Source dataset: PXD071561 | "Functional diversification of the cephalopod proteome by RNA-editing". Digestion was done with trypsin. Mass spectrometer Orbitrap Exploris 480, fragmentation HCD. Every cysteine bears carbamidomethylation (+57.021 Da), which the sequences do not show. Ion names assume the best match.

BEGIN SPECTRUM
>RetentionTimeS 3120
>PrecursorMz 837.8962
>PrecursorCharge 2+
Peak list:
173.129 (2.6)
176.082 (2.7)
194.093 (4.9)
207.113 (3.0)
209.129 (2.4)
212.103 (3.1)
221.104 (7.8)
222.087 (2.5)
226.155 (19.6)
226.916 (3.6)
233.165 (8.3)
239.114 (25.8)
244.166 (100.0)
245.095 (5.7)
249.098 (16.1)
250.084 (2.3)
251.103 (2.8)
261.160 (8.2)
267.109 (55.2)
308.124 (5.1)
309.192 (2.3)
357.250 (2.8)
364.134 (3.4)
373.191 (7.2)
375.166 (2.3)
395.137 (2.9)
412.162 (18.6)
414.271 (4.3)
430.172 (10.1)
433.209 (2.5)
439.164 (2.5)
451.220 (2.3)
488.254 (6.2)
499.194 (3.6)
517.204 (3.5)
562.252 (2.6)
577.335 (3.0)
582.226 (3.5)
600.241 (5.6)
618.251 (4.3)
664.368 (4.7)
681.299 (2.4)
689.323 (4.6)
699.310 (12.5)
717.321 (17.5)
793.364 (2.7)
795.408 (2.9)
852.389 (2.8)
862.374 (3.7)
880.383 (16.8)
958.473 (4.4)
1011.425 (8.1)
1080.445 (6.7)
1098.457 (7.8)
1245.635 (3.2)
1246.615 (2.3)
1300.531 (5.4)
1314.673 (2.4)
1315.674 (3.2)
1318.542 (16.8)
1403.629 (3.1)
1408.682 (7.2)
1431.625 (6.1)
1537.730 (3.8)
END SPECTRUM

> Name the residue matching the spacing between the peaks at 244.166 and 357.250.
The gap is 113.084, which matches leucine or isoleucine (L/I), residue mass 113.084.

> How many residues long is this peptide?
The peptide has 14 residues.

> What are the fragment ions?
- y(2)-H2O, 226.155
- a(2), 239.114
- y(2), 244.166
- b(2)-H2O, 249.098
- int. YS, 251.103
- b(2), 267.109
- int. SYG, 308.124
- y(3), 357.250
- b(3)-H2O, 412.162
- y(4), 414.271
- b(3), 430.172
- int. MSYG, 439.164
- int. YSTV, 451.220
- b(4)-H2O, 499.194
- b(4), 517.204
- y(5), 577.335
- b(5)-H2O, 600.241
- b(5), 618.251
- y(6), 664.368
- a(6), 689.323
- b(6)-H2O, 699.310
- b(6), 717.321
- y(7), 795.408
- a(7), 852.389
- b(7)-H2O, 862.374
- b(7), 880.383
- y(8), 958.473
- b(8), 1011.425
- b(9)-H2O, 1080.445
- b(9), 1098.457
- b(11)-H2O, 1300.531
- b(11), 1318.542
- a(12), 1403.629
- y(12), 1408.682
- b(12), 1431.625
- y(13), 1537.730

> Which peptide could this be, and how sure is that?
HEYSTVYMSYGIPK
Probability correct: 99%